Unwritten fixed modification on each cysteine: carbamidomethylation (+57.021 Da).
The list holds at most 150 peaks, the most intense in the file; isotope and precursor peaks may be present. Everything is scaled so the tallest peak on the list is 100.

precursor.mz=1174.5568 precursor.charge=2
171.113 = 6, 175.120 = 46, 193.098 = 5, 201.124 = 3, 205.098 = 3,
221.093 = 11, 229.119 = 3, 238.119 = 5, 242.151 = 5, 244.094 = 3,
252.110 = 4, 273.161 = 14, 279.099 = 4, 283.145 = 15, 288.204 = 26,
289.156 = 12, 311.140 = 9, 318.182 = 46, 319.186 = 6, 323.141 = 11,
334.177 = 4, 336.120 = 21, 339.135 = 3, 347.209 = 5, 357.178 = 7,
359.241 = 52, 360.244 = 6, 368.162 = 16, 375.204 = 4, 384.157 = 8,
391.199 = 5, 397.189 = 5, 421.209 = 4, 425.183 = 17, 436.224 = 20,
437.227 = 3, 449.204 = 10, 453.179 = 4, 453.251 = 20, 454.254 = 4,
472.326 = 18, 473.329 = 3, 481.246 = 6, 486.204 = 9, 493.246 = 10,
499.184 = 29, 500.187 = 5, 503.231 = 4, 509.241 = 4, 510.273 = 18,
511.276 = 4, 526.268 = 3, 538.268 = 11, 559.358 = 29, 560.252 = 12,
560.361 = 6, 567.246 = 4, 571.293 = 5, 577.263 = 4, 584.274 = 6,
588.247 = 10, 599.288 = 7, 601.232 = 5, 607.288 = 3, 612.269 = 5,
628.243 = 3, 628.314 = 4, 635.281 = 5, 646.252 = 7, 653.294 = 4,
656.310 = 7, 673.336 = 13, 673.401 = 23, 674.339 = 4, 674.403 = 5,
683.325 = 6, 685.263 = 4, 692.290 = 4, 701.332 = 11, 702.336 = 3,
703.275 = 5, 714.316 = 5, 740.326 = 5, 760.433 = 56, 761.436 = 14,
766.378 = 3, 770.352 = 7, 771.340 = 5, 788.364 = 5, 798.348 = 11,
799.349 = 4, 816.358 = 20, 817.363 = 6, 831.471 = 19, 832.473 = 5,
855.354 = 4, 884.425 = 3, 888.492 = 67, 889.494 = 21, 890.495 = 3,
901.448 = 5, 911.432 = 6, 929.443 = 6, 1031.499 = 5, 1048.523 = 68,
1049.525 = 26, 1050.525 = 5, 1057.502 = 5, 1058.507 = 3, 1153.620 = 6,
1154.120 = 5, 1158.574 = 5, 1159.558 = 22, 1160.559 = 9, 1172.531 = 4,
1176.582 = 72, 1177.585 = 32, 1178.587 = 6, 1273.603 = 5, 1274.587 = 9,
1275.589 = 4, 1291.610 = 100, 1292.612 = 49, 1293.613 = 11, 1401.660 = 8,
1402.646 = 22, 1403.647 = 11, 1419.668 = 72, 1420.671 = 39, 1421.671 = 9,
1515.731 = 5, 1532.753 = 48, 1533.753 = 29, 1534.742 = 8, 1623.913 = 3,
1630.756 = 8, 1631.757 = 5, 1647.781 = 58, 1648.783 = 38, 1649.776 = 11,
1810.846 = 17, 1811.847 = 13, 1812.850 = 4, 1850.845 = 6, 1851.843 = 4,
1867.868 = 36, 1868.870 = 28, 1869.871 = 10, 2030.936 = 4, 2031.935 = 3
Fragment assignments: y1 175.120, y2 288.204, y3 359.241, y4 472.326, y5 559.358, y6 673.401, y7 760.433, y8 831.471, y9 888.492, y10 1048.523, y11 1176.582, y12 1291.610, y13 1419.668, y14 1532.753, y15 1647.781, y16 1810.846, y17 1867.868, y18 2030.936, b2 171.113, b3 318.182, b4 481.246, b5 538.268, b6 701.332, b7 816.358, b8 929.443, b9 1057.502, b10 1172.531, y10-17 1031.499, y11-18 1158.574, y11-17 1159.558, y12-18 1273.603, y12-17 1274.587, y13-18 1401.660, y13-17 1402.646, y14-17 1515.731, y15-17 1630.756, y17-17 1850.845, b6-18 683.325, b7-18 798.348, b8-18 911.432, a4 453.251, a5 510.273, a6 673.336, a7 788.364, a8 901.448, YG-28 internal 193.098, SL internal 201.124, GF internal 205.098, YG internal 221.093, DL internal 229.119, LQ internal 242.151, QD internal 244.094, YD internal 279.099, FY-28 internal 283.145, FY internal 311.140, GYD internal 336.120, DLQ internal 357.178, GFY internal 368.162, YGY internal 384.157, GFYG internal 425.183, GYDL internal 449.204, YGYD internal 499.184, b3 13C 319.186, y3 13C 360.244, a4 13C 454.254, y4 13C 473.329, YGYD internal 13C 500.187, a5 13C 511.276, y5 13C 560.361, a6 13C 674.339, y6 13C 674.403, b6 13C 702.336, y7 13C 761.436, b7-18 13C 799.349, b7 13C 817.363, y8 13C 832.473, y9 13C 889.494, y9 13C2 890.495, y10 13C 1049.525, y10 13C2 1050.525, b9 13C 1058.507, y11-17 13C 1160.559, y11 13C 1177.585, y11 13C2 1178.587, y12-17 13C 1275.589, y12 13C 1292.612, y12 13C2 1293.613, y13-17 13C 1403.647, y13 13C 1420.671, y13 13C2 1421.671, y14 13C 1533.753, y15-17 13C 1631.757, y15 13C 1648.783, y15 13C2 1649.776, y16 13C 1811.847, y16 13C2 1812.850, y17-17 13C 1851.843, y17 13C 1868.870, y17 13C2 1869.871, y18 13C 2031.935
Peptide candidates:
1) LGFYGYDLQDQCGASNSLAIR, almost certain
PTMs: only the fixed ones
Matched intensity: 86%
Bonds covered: 19 of 20
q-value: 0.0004
Neutral mass: 2347.099 Da
Order not fixed by the main ion series: L1-G2

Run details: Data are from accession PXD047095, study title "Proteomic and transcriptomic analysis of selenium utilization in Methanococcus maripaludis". Source organism: Methanococcus maripaludis. Conditions of this sample: strain: JJ (DSM 2067); genome: CP026606; material: cells; medium: McSe medium. Proteins were subjected to digestion with trypsin. Mass spectrometer Q Exactive, fragmentation HCD.